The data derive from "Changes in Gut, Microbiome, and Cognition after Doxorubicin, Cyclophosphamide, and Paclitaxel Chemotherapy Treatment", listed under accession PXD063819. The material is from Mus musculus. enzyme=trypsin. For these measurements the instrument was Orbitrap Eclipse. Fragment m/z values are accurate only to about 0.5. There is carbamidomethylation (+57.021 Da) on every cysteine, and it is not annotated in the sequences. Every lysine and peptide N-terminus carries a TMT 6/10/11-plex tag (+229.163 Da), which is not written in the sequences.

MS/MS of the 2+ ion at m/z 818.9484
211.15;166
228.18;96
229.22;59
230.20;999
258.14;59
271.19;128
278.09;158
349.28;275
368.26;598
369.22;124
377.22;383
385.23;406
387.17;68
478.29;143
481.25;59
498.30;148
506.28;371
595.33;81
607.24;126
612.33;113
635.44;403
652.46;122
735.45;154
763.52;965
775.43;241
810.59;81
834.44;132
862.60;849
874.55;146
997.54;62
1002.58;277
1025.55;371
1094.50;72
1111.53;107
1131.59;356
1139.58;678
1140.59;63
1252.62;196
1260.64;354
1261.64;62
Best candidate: FEEQVYNIPIR
Est. probability: 0.99
Mods: only the fixed ones | Molecular formula: C73[13C]4H118N17[15N]O21 | Monoisotopic mass: 1635.8823 Da | Mass error: -0.1 ppm | Intensity explained: 82% | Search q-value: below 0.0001 | Source protein: Cadherin-17 (Cdh17, Q9R100) | Organism: Mus musculus | Residues the ladder does not order: P9-R11
Labelled peaks:
- y2-NH3, 271.19
- a1, 349.28
- y3-NH3, 368.26
- y3-NH3 13C, 369.22
- b1, 377.22
- y3, 385.23
- a2, 478.29
- y4-NH3, 481.25
- y4, 498.30
- b2, 506.28
- y5-NH3, 595.33
- a3, 607.24
- y5, 612.33
- b3, 635.44
- a4, 735.45
- b4, 763.52
- y6, 775.43
- a5, 834.44
- b5, 862.60
- y7, 874.55
- a6, 997.54
- y8, 1002.58
- b6, 1025.55
- a7, 1111.53
- y9, 1131.59
- b7, 1139.58
- b7 13C, 1140.59
- b8, 1252.62
- y10, 1260.64
- y10 13C, 1261.64